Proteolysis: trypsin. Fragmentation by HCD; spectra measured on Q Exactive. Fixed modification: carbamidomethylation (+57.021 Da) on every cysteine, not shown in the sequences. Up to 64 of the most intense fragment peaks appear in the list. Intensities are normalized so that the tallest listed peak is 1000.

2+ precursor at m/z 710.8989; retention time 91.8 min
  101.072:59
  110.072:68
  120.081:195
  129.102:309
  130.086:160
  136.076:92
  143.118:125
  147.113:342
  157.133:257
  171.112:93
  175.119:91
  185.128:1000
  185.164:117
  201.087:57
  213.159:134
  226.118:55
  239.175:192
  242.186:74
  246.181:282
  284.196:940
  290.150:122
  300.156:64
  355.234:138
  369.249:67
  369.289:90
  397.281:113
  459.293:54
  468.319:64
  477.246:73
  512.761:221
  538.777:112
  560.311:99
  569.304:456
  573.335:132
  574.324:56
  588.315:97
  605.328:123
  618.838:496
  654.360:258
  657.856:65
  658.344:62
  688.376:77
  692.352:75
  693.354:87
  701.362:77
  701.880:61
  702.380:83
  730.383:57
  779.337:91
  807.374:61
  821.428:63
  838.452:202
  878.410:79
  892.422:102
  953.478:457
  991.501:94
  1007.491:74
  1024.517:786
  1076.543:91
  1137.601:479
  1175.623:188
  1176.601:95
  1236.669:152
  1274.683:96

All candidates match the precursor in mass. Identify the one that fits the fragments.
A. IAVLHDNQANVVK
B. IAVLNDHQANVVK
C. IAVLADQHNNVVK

Answer: C

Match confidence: high
Fragment matches:
* 101.072 = imm. Q
* 110.072 = imm. H
* 129.102 = y1-18
* 130.086 = y1-17
* 143.118 = int. AV-28
* 147.113 = y1
* 157.133 = a2
* 171.112 = int. AV
* 185.128 = b2
* 185.164 = int. VL-28
* 213.159 = int. VL
* 246.181 = y2
* 284.196 = b3
* 300.156 = int. LAD
* 355.234 = int. AVLA
* 397.281 = b4
* 459.293 = y4
* 468.319 = b5
* 477.246 = y8^2+
* 512.761 = y9^2+
* 538.777 = b10^2+
* 569.304 = y10^2+
* 573.335 = y5
* 588.315 = b11^2+
* 618.838 = y11^2+
* 654.360 = y12^2+
* 702.380 = precursor-17^2+
* 821.428 = y7-17
* 838.452 = y7
* 953.478 = y8
* 1007.491 = y9-17
* 1024.517 = y9
* 1076.543 = b10
* 1137.601 = y10
* 1175.623 = b11
* 1236.669 = y11
* 1274.683 = b12